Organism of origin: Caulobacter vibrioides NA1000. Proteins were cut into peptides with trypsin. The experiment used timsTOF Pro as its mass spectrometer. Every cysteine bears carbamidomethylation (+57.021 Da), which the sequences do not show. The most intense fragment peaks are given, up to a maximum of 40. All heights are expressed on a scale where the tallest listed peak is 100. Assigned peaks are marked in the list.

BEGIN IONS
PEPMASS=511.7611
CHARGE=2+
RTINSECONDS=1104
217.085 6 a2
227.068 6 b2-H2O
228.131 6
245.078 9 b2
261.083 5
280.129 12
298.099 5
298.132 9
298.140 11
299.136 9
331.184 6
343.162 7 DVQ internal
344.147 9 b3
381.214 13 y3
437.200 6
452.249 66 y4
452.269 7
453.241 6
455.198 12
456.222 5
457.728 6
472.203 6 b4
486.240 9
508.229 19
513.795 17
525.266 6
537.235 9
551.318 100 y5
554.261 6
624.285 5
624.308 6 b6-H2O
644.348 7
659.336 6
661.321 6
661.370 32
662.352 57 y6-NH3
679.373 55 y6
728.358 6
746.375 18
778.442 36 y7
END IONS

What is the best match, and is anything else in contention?
EDVQVAYAK - 99%

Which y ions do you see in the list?
y3, y4, y5, y6 and y7.